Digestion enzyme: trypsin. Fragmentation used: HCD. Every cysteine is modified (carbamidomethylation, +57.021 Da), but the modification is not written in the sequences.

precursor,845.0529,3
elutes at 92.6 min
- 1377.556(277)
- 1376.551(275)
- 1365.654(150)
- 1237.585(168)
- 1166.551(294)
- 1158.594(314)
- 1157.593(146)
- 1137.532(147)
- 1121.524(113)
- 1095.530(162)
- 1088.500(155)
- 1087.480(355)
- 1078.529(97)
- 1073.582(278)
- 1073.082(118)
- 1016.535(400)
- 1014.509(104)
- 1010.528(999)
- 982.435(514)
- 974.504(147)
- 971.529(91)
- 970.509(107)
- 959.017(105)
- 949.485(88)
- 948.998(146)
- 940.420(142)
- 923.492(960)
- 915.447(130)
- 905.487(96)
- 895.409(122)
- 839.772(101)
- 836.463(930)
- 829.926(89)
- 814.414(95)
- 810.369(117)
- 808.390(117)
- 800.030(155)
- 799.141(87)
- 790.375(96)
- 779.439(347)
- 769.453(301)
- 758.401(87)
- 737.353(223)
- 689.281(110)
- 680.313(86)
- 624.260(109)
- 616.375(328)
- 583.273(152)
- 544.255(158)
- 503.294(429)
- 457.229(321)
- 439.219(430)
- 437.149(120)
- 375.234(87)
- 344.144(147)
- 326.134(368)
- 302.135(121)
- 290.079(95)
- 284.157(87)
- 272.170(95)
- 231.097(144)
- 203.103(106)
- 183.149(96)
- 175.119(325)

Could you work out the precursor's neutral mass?
The expression (m/z − 1.00728) × 3 evaluates to 2532.137 Da.

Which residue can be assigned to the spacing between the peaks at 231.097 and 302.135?
The difference is 71.038, which corresponds to alanine (A), residue mass 71.037.

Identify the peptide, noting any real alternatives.
TEAVLHCEFCEFSSGYIQSIR - secure

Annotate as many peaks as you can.
mz,ion
175.119,y1
203.103,a2
231.097,b2
290.079,internal CE
302.135,b3
375.234,y3
437.149,internal CEF
503.294,y4
544.255,b9^2
616.375,y5
624.260,b10^2
779.439,y6
836.463,y7
905.487,y8-H2O
923.492,y8
940.420,b8
1010.528,y9
1087.480,b9
1157.593,y10
1376.551,b11
1377.556,b11 13C

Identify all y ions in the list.
y1, y3, y4, y5, y6, y7, y8, y9 and y10.

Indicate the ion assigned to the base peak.
m/z 1010.528 represents y9, namely the last 9 residues (SSGYIQSIR), charge 1+.